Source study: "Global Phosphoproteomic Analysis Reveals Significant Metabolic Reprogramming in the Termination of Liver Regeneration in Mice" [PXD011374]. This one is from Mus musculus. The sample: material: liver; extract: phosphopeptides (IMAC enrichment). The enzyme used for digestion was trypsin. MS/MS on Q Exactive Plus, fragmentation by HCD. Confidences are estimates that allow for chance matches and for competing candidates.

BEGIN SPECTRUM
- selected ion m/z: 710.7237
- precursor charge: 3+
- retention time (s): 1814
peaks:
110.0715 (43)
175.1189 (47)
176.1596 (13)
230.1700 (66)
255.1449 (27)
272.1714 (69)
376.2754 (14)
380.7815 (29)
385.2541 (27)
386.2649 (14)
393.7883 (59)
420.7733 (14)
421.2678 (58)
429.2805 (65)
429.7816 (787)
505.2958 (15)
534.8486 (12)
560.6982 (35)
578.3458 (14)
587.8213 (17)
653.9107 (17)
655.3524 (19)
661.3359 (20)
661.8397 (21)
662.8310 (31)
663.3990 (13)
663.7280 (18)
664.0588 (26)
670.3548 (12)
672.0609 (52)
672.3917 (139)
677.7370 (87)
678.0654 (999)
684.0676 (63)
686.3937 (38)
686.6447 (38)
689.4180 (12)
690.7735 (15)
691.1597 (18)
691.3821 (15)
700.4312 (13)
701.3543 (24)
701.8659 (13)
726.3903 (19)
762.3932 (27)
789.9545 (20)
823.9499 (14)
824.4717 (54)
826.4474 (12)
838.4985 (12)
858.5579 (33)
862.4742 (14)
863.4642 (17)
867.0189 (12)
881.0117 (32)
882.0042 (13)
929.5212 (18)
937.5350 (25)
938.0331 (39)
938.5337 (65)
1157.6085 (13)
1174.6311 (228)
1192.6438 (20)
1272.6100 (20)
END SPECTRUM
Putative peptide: [TMT6plex]-RK[TMT6plex]DPLTHASNS[Phospho]LPR (75%); or [TMT6plex]-RK[TMT6plex]DPLTHAS[Phospho]NSLPR (25%)
The site of the modification is ambiguous.
Protein: Spastin (Spast, Q9QYY8); Taxon: Mus musculus
Peak identities, taking the likeliest candidate:
678.0654 → precursor-H3PO4+++
429.7816 → b3++
1174.6311 → y11-H3PO4
272.1714 → y2
230.1700 → cleaved tag
421.2678 → b3-NH3++
824.4717 → b11-H3PO4++
175.1189 → y1
110.0715 → imm. H
858.5579 → b3
881.0117 → b12-H3PO4++
385.2541 → y3
255.1449 → y2-NH3
789.9545 → b10++
1272.6100 → y11
726.3903 → y7-H3PO4
655.3524 → y6-H3PO4
929.5212 → b13-H3PO4++
653.9107 → b7++
587.8213 → y11-H3PO4++
863.4642 → y8-H3PO4
420.7733 → b3-H2O++
386.2649 → b1
823.9499 → y13-H3PO4++
534.8486 → b5++
689.4180 → b8++